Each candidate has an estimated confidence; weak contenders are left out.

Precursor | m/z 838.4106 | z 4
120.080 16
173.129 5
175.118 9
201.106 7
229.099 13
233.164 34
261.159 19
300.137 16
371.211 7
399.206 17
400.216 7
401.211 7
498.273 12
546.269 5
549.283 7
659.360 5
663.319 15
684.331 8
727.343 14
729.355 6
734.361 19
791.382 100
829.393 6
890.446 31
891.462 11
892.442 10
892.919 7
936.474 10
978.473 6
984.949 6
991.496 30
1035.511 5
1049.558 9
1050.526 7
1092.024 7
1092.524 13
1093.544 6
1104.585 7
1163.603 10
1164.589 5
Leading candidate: IFPMAVVGGDPQSVHHGGEETTLTVGANC[Carbamidomethyl]TIR, probability 90%
PTMs: carbamidomethylation on C29
Formula: C143H228N42O47S2
Matched intensity: 67%
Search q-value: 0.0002
Observed mass: 3349.613 Da
Stretches of unproven order: I1-F2, P3-V6, V7-T22, C29-I31
Peak assignments: 120.080 imm(F); 175.118 y(1); 201.106 int PM-CO; 229.099 int PM; 233.164 a(2); 261.159 b(2); 300.137 int PMA; 399.206 int PMAV; 498.273 int PMAVV; 549.283 y(4); 659.360 b(6); 663.319 y(5); 734.361 y(6); 791.382 y(7); 890.446 y(8); 991.496 y(9); 1104.585 y(10)

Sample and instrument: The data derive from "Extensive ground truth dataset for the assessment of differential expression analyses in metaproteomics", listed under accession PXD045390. Protein cleavage by trypsin. Which instrument and fragmentation? Orbitrap Exploris 480 and HCD.